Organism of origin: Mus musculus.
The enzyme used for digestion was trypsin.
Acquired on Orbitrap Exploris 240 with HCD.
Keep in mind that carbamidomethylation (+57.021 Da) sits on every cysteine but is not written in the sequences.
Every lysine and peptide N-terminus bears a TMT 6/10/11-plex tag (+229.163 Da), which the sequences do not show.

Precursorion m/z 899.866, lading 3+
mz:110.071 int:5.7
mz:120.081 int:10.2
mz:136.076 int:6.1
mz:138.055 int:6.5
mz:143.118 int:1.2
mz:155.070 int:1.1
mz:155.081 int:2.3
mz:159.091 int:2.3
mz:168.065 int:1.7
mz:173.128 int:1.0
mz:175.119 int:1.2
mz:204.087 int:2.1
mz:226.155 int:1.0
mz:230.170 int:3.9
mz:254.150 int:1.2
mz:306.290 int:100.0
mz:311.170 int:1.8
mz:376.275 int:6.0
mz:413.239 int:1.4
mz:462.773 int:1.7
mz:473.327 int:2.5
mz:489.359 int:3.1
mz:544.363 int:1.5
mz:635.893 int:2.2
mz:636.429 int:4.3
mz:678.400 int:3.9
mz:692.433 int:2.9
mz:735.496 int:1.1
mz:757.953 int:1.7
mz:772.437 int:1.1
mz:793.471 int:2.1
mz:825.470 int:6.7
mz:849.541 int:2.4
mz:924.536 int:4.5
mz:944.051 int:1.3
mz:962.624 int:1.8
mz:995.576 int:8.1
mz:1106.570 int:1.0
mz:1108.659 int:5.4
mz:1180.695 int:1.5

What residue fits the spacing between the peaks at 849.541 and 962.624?
A gap of 113.083 fits leucine or isoleucine (L/I), residue mass 113.084.

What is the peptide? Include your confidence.
1) ALTYFVALPGVGVSMLNVFLK: 0.99

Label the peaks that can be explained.
120.08: imm(F)
136.08: imm(Y)
230.17: cleaved tag
254.15: int PGV
311.17: int PGVG
376.28: y(1)
489.36: y(2)
636.43: y(3)
678.40: b(4)
735.50: y(4)
825.47: b(5)
849.54: y(5)
924.54: b(6)
962.62: y(6)
995.58: b(7)
1108.66: b(8)
1180.70: y(8)

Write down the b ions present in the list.
b4, b5, b6, b7 and b8.

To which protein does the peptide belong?
Cytochrome c oxidase subunit 6A1, mitochondrial (Cox6a1, P43024), residues 42 to 62.

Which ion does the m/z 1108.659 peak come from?
The ion observed at m/z 1108.659 is b(8). It represents the first 8 residues (ALTYFVAL), charge 1+.